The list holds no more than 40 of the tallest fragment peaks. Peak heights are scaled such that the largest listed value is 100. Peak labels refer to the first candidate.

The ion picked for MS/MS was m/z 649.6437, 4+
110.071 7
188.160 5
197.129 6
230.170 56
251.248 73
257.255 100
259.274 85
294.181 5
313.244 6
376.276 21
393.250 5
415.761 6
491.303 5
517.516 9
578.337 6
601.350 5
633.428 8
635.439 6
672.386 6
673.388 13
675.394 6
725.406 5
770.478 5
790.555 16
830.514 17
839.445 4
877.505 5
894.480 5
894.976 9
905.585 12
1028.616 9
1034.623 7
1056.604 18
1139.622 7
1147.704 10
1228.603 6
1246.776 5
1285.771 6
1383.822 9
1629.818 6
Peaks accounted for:
y1	376.276
y3	790.555
y4	905.585
y5	1034.623
y6	1147.704
y7	1246.776
y10(2+)	770.478
b3	830.514
b3(2+)	415.761
b5	1056.604
b8(2+)	675.394
a5	1028.616
int(PPV)	294.181
int(PPVV)	393.250
whole tag	230.170
Suggested sequence: [+229.1629]-QK[+229.1629]DPEPPVVIEN[+0.9840]GK[+229.1629]K[+229.1629]
Match confidence: near certain, 99%
PTMs: a TMT 6/10/11-plex tag on the N-terminus, a TMT 6/10/11-plex tag on K2, deamidation on N12, a TMT 6/10/11-plex tag on K14 and a TMT 6/10/11-plex tag on K15
Chemical formula: C106[13C]16H203N23[15N]4O33
Theoretical neutral mass: 2594.5455 Da
Error: +0.1 ppm
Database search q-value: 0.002
Taxon: Mytilus galloprovincialis
Neutral mass: 2594.546 Da
Residues the ladder does not order: Q1-D3, P4-E5, P6-V8, G13-K14

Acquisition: Organism(s): Mytilus galloprovincialis. Enzyme used for proteolysis: trypsin. Mass spectrometer used: LTQ Orbitrap Elite.